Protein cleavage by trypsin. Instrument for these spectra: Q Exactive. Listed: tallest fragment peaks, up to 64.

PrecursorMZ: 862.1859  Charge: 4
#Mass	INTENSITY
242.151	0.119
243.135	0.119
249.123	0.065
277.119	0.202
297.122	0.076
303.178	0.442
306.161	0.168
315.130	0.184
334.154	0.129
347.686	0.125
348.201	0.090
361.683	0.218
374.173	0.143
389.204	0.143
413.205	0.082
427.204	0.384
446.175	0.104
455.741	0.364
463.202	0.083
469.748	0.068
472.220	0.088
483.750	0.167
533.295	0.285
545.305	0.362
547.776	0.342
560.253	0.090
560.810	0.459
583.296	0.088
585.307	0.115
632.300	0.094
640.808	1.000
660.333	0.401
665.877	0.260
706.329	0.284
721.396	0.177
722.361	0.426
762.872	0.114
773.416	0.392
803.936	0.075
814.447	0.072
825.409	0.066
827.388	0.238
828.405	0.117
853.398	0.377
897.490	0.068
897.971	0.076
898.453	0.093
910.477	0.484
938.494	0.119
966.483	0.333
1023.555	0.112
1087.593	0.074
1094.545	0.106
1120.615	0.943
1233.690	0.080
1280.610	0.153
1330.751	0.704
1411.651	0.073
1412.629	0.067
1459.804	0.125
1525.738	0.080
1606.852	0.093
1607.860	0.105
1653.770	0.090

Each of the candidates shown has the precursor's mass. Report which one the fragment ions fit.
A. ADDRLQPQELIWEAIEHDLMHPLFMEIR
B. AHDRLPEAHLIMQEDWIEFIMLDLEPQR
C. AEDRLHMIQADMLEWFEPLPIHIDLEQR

C = AEDRLHMIQADMLEWFEPLPIHIDLEQR. For the b and y ions, the match counts are 0 for A, 1 for B and 34 for C.

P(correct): 99%
What each peak is:
242.151  IQ internal
243.135  LE internal
249.123  FE-CO internal
277.119  FE internal
303.178  y2+
306.161  WF-CO internal
315.130  QAD internal
334.154  WF internal
361.683  b6++
374.173  MLE internal
389.204  b10+++
427.204  b7++
446.175  QADM internal
455.741  y7++
463.202  EWF internal
472.220  b4+
483.750  b8++
545.305  y4+
547.776  b9++
560.253  MLEW internal
560.810  y9++
583.296  b10++
585.307  b5+
632.300  b11-NH3++
640.808  b11++
660.333  y5+
665.877  y11++
706.329  b12++
721.396  y12-H2O++
722.361  b6+
762.872  b13++
773.416  y6+
803.936  y13++
825.409  a7+
827.388  b14++
853.398  b7+
910.477  y7+
938.494  a8+
966.483  b8+
1023.555  y8+
1094.545  b9+
1120.615  y9+
1233.690  y10+
1280.610  b11+
1330.751  y11+
1411.651  b12+
1459.804  y12+
1606.852  y13+
1607.860  y13+ iso1
1653.770  b14+